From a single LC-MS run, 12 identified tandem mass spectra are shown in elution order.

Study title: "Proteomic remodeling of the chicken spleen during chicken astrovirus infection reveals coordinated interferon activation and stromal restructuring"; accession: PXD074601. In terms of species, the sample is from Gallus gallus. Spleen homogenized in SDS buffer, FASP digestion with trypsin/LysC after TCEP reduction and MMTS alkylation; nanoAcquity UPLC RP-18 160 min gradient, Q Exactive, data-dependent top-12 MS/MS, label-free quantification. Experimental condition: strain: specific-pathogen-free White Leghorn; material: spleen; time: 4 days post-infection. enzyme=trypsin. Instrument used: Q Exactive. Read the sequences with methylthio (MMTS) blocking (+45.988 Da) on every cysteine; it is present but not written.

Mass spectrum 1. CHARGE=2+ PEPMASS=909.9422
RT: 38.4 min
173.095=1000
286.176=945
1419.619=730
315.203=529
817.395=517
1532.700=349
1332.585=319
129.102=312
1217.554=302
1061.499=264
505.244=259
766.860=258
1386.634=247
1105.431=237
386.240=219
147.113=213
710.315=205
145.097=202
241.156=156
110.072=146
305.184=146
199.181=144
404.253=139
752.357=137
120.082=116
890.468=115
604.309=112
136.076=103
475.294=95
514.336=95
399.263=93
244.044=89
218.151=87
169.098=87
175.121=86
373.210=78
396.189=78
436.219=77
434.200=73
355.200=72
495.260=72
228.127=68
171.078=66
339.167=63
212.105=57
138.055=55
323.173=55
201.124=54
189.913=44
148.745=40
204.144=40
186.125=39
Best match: TAILSDSEDENEKAPAK selected as M+1 (0.99)
PTMs: none
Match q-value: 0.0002
Protein match: Interacts with SUPT6H, CTD assembly factor 1 (IWS1, E1BRQ9)
Annotated peaks: {"y1": 147.113, "y2": 218.151, "y3": 315.203, "y4": 386.240, "y5": 514.336, "y11": 1217.554, "y12": 1332.585, "y13": 1419.619, "y13++": 710.315, "y14": 1532.700, "y14++": 766.860, "b2": 173.095, "b3": 286.176, "b4": 399.263, "b8": 817.395, "b14++": 752.357, "y1-H2O": 129.102, "y2-NH3": 201.124, "a2": 145.097, "internal AP": 169.098}

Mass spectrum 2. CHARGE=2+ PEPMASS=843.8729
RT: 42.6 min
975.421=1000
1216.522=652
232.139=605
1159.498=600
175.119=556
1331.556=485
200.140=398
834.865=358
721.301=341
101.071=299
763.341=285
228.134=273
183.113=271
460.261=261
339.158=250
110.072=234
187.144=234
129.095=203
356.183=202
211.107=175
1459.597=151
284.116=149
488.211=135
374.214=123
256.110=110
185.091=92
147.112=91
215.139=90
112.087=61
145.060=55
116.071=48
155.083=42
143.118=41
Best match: QVQN(deam)GPSPDEMEAQR (0.90)
PTMs: deamidation on N4
Annotated peaks: {"y1": 175.119, "y3": 374.214, "y6": 763.341, "y8": 975.421, "y8++": 488.211, "y10": 1159.498, "y11": 1216.522, "y12": 1331.556, "y13": 1459.597, "b2": 228.134, "y13-H2O++": 721.301, "b2-NH3": 211.107, "a1": 101.071, "a2": 200.140, "precursor-H2O++": 834.865, "internal GP": 155.083, "internal PS": 185.091, "R-NH3 immonium": 112.087}

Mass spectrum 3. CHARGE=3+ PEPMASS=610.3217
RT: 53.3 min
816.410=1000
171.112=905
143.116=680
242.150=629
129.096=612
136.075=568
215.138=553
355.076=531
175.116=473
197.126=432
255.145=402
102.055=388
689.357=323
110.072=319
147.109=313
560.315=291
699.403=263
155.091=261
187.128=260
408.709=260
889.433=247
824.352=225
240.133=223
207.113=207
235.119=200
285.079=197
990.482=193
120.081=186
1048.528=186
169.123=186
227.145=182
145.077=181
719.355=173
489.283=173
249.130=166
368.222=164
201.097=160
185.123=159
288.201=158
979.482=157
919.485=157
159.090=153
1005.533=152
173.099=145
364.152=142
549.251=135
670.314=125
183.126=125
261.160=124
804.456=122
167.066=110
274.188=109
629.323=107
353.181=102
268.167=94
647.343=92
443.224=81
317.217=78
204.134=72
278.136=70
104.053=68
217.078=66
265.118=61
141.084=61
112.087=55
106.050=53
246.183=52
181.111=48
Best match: ELQKEPLTAEEAQSVR selected as M+1 (0.99)
PTMs: none
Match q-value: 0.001
Protein match: Anamorsin (CIAPIN1, A0A8V0ZQ24)
Annotated peaks: {"y1": 175.116, "y2": 274.188, "y3++": 181.111, "y4": 489.283, "y5": 560.315, "y6": 689.357, "y8": 889.433, "y9": 990.482, "b3-H2O": 353.181, "a1": 102.055, "a2": 215.138, "R-NH3 immonium": 112.087}

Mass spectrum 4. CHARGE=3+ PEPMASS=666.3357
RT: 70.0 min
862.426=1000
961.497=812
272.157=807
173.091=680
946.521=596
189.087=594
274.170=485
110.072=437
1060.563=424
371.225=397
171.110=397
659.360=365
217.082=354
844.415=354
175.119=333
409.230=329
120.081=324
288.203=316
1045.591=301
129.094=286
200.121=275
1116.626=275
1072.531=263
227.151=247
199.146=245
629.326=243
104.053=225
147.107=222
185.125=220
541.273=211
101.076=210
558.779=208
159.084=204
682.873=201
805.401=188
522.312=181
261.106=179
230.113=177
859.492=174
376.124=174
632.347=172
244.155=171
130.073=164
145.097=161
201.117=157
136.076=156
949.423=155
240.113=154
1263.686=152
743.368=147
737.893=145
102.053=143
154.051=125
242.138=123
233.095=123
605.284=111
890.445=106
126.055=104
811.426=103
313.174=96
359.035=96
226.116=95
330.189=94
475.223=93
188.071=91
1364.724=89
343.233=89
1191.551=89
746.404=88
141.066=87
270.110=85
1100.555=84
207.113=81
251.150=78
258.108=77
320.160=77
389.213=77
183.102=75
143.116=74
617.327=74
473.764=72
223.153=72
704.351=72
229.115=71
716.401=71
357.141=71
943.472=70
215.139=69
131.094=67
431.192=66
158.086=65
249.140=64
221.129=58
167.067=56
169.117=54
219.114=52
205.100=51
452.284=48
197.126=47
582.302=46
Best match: SEGTEQTFAVSSIHIHPR selected as M+1 (0.99)
PTMs: none
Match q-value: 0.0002
Protein match: pancreatic elastase (CELA1, A0A1D5PGJ4)
Annotated peaks: {"y1": 175.119, "y3": 409.230, "y4": 522.312, "y5++": 330.189, "y7": 859.492, "y8": 946.521, "y8++": 473.764, "y9": 1045.591, "y10": 1116.626, "y11": 1263.686, "y11++": 632.347, "y12": 1364.724, "y12++": 682.873, "y14++": 811.426, "b2": 217.082, "y13-H2O++": 737.893, "b4-H2O": 357.141, "a2": 189.087, "internal TFA": 320.160, "E immonium": 102.053, "H immonium": 110.072, "F immonium": 120.081}

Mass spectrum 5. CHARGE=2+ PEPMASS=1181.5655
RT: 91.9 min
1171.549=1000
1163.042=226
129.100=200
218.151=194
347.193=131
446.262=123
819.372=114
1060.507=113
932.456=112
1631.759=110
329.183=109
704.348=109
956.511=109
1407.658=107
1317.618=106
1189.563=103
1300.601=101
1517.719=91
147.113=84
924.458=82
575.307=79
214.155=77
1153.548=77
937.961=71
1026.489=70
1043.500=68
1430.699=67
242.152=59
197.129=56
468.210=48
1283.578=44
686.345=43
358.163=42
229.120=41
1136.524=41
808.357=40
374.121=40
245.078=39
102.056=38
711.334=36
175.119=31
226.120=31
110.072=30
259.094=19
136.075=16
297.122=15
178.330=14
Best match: QLEDDKNSLQEQLDEEVEAK selected as M+2 (0.99)
PTMs: none
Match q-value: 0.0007
Protein match: Myosin-11 (MYH11, P10587)
Annotated peaks: {"y1": 147.113, "y2": 218.151, "y3": 347.193, "y4": 446.262, "y5": 575.307, "y6": 704.348, "y7": 819.372, "y8": 932.456, "y9": 1060.507, "y10": 1189.563, "y11": 1317.618, "y12": 1430.699, "y13": 1517.719, "y14": 1631.759, "y16++": 937.961, "b2": 242.152, "b9": 1043.500, "b10": 1171.549, "b11": 1300.601, "y3-H2O": 329.183, "y6-H2O": 686.345, "b4-H2O": 468.210, "b6-H2O": 711.334, "b9-NH3": 1026.489, "b10-H2O": 1153.548, "b11-NH3": 1283.578, "a2": 214.155, "internal LD": 229.120, "internal ED": 245.078, "internal EE": 259.094, "internal LED": 358.163, "internal DEE": 374.121, "E immonium": 102.056}

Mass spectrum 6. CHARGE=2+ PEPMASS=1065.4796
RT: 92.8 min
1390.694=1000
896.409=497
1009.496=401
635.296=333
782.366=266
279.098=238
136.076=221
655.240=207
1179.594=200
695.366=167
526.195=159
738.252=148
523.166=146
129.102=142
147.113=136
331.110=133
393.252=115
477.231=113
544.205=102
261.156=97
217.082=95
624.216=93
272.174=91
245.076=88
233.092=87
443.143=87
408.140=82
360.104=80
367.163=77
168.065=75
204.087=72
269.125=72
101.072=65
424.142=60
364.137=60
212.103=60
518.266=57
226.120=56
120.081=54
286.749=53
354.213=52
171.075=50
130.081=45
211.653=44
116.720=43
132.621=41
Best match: YDEDTNPNGIINFGTSENK selected as M+2 (0.99)
PTMs: none
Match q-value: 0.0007
Protein match: 1-aminocyclopropane-1-carboxylate synthase-like protein 1 (ACCS, A0A8V0ZB22)
Annotated peaks: {"y1": 147.113, "y2": 261.156, "y4": 477.231, "y6": 635.296, "y7": 782.366, "y8": 896.409, "y9": 1009.496, "y11": 1179.594, "y13": 1390.694, "b2": 279.098, "b3": 408.140, "b4": 523.166, "b5": 624.216, "b6": 738.252, "y1-H2O": 129.102, "internal NP": 212.103, "internal DT": 217.082, "internal DE": 245.076, "internal PNG": 269.125, "internal DED": 360.104, "F immonium": 120.081, "Y immonium": 136.076}

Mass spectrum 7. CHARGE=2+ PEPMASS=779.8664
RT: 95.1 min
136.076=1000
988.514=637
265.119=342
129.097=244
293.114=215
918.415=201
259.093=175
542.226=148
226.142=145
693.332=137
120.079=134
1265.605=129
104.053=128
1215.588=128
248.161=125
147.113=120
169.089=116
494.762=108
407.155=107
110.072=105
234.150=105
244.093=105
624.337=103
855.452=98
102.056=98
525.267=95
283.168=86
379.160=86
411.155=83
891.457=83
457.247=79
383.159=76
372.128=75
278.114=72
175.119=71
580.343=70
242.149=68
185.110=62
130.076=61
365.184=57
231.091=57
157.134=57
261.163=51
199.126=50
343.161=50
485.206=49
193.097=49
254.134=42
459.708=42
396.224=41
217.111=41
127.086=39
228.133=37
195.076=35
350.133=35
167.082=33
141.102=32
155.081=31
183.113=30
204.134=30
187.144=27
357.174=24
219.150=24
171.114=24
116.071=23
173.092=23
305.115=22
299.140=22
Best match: YEGGYPALNEVMSK selected as M+1 (0.99)
PTMs: none
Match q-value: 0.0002
Annotated peaks: {"y1": 147.113, "y3": 365.184, "y8": 891.457, "y9": 988.514, "y9++": 494.762, "y12": 1265.605, "b2": 293.114, "b3": 350.133, "b4": 407.155, "a2": 265.119, "a4": 379.160, "internal LN": 228.133, "internal NE": 244.093, "internal GGY": 278.114, "internal NEV": 343.161, "internal LNE": 357.174, "internal PALN": 396.224, "internal PALNE": 525.267, "internal PALNEV": 624.337, "E immonium": 102.056, "M immonium": 104.053, "Y immonium": 136.076}

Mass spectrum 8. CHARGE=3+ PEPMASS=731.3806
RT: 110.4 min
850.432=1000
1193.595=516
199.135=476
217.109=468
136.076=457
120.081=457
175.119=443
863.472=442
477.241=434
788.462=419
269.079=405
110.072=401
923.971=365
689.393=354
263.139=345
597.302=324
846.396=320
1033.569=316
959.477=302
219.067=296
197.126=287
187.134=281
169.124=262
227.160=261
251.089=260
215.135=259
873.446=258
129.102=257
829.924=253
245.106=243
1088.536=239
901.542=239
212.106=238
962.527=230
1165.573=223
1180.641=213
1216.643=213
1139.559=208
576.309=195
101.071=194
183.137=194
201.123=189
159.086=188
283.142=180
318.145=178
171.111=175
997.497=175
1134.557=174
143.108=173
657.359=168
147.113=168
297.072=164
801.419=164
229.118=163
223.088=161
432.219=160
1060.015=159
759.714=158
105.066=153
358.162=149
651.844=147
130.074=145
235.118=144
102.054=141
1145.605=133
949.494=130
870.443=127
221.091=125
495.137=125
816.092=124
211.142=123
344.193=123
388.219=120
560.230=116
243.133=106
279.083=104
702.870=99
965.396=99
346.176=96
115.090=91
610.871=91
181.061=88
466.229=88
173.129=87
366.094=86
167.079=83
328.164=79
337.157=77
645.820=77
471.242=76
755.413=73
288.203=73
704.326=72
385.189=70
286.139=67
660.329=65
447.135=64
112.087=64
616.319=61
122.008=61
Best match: VPFTSGPTPLPHLGELDQER selected as M+2 (0.99)
PTMs: none
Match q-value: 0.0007
Protein match: GRB10 interacting GYF protein 2 (GIGYF2, A0A8V0ZQ70)
Annotated peaks: {"y1": 175.119, "y3": 432.219, "y5": 660.329, "y7": 846.396, "y8": 959.477, "y10": 1193.595, "y10++": 597.302, "y14++": 801.419, "y15++": 829.924, "y16++": 873.446, "y17++": 923.971, "y18++": 997.497, "b2": 197.126, "b3": 344.193, "b12++": 616.319, "y8-H2O++": 471.242, "internal PFT-H2O": 328.164, "internal PFT": 346.176, "internal ELD": 358.162, "Q immonium": 101.071, "E immonium": 102.054, "H immonium": 110.072, "R-NH3 immonium": 112.087, "F immonium": 120.081}

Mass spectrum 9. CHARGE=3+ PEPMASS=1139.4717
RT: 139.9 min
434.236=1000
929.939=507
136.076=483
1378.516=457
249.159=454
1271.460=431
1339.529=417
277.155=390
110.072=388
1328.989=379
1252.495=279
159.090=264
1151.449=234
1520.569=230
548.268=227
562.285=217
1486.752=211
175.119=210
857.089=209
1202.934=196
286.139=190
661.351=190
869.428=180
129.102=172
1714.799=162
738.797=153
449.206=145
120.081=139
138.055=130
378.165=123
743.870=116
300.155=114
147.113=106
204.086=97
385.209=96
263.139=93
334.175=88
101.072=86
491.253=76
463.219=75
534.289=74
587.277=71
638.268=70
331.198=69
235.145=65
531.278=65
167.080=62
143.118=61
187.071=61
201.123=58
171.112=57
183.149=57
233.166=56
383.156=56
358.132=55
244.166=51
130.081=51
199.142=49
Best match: IYVDAVVN(deam)HMCGSMGGTGTHSTCGSYFNTGTR (0.85); else none of these (0.15)
PTMs: deamidation on N8
Annotated peaks: {"y1": 175.119, "y4": 434.236, "y5": 548.268, "y10": 1151.449, "y11": 1252.495, "y12": 1339.529, "y13++": 738.797, "y23++": 1202.934, "y24++": 1271.460, "y25++": 1328.989, "y26++": 1378.516, "b2": 277.155, "b4": 491.253, "b5": 562.285, "b6": 661.351, "b11-NH3++": 638.268, "a2": 249.159, "a5": 534.289, "internal AV-CO": 143.118, "internal AV": 171.112, "internal DA": 187.071, "internal VV": 199.142, "internal YV-CO": 235.145, "internal YV": 263.139, "internal VDA": 286.139, "internal YVD": 378.165, "H immonium": 110.072, "F immonium": 120.081, "Y immonium": 136.076}

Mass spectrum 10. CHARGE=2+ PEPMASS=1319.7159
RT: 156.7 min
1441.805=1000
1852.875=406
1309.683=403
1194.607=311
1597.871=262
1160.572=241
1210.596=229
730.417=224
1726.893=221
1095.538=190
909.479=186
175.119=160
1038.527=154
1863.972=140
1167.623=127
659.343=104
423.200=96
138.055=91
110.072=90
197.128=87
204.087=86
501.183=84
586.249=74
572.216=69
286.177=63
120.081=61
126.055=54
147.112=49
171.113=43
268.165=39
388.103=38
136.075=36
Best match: LTALEMLHEGVPTTLIADSAAAAAIR selected as M+3 (0.90)
PTMs: none
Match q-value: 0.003
Protein match: Methylthioribose-1-phosphate isomerase (MRI1, A0A8V0XJU7)
Annotated peaks: {"y1": 175.119, "y8": 730.417, "y15": 1441.805, "y17": 1597.871, "y18": 1726.893, "y19": 1863.972, "b3": 286.177, "b6": 659.343, "b8": 909.479, "b9": 1038.527, "b10": 1095.538, "b11": 1194.607, "b2-H2O": 197.128, "b3-H2O": 268.165, "precursor-NH3++": 1309.683, "internal HEGV": 423.200, "H immonium": 110.072}

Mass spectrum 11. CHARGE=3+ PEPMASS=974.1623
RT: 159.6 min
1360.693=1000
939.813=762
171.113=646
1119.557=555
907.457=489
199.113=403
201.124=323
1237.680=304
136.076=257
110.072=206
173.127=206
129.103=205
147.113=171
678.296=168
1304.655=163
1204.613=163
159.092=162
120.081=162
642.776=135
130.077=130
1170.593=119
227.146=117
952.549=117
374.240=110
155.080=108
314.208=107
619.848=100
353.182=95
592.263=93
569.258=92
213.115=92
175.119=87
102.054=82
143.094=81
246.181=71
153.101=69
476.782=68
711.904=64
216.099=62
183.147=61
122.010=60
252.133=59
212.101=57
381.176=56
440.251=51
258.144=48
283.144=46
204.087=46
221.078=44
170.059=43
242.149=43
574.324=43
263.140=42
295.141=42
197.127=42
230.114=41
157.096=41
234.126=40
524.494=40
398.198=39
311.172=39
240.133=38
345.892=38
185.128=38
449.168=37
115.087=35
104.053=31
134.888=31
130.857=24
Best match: TPPGPEGGLCSLEAAAALGLDHQTLVGAVK selected as M+2 (0.90)
PTMs: only the fixed ones
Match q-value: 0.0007
Annotated peaks: {"y1": 147.113, "y2": 246.181, "y4": 374.240, "y9": 952.549, "y9++": 476.782, "y12": 1237.680, "y24++": 1170.593, "y28++": 1360.693, "y28+++": 907.457, "y29+++": 939.813, "b4": 353.182, "y1-H2O": 129.103, "a2": 171.113, "internal ALG": 242.149, "internal PPG": 252.133, "internal TLV": 314.208, "internal PGPE": 381.176, "E immonium": 102.054, "H immonium": 110.072}

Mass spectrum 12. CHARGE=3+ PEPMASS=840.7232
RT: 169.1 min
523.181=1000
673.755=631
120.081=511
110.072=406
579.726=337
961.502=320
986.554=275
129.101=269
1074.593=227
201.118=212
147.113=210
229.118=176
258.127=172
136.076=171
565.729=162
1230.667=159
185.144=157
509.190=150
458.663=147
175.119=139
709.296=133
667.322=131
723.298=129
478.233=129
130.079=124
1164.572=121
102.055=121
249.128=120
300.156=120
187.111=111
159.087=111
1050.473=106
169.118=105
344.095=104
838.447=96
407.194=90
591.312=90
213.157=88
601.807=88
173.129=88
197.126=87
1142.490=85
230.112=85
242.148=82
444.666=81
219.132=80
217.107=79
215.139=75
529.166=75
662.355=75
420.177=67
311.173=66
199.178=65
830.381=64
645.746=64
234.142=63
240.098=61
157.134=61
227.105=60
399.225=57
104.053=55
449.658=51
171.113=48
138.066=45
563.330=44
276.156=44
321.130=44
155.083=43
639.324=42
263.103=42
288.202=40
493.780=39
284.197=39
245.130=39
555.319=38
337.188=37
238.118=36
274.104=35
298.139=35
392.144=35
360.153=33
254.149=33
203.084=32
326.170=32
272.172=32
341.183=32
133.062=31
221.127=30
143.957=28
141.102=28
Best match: CGHNAYSHEIMGVLGELALAMEK selected as M+1 (0.99)
PTMs: only the fixed ones
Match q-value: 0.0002
Annotated peaks: {"y1": 147.113, "y2": 276.156, "y3": 407.194, "y4": 478.233, "y5": 591.312, "y6": 662.355, "y9": 961.502, "y10": 1074.593, "y12": 1230.667, "b5": 529.166, "b8++": 458.663, "b9++": 523.181, "b10++": 579.726, "b12++": 673.755, "b13++": 723.298, "y1-H2O": 129.101, "b8-H2O++": 449.658, "internal LG": 171.113, "internal AM": 203.084, "internal IM": 245.130, "internal LGE": 300.156, "internal VLGE": 399.225, "E immonium": 102.055, "M immonium": 104.053, "H immonium": 110.072, "Y immonium": 136.076}